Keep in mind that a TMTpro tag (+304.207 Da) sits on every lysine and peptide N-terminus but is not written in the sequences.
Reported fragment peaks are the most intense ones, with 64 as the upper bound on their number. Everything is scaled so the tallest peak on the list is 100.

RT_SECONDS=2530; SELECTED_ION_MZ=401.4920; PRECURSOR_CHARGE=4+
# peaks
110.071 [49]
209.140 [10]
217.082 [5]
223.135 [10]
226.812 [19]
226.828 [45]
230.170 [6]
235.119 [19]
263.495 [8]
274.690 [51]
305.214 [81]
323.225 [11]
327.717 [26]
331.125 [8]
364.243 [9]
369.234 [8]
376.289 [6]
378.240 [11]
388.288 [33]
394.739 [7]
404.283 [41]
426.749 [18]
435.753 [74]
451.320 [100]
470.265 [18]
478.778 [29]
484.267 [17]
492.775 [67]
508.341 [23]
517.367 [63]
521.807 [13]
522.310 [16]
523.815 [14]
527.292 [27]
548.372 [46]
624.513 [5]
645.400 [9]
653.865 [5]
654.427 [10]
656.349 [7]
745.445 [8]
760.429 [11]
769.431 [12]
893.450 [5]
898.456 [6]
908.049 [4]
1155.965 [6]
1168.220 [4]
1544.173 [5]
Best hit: VIHTDNAPK, probability 99%
Modified residues: only the fixed ones; Monoisotopic mass: 1601.9386 Da; Observed mass: 1601.939 Da
Annotation:
110.071 → imm H
217.082 → TD internal
274.690 → y2++
305.214 → cleaved tag
327.717 → b3++
331.125 → TDN internal
369.234 → b4-H2O++
376.289 → a1
378.240 → b4++
404.283 → b1
426.749 → b5-H2O++
435.753 → b5++
451.320 → y1
492.775 → b6++
517.367 → b2
548.372 → y2
654.427 → b3

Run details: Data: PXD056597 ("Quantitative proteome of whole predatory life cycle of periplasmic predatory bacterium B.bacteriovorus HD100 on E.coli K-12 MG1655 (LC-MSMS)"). Sample from Bdellovibrio bacteriovorus HD100. Conditions of this sample: strain: HD100 and K-12 MG1655; material: cell pellet; genotype: wild type; medium: Ca/HEPES buffer. Proteins were proteolysed with trypsin. Spectra from Orbitrap Fusion Lumos.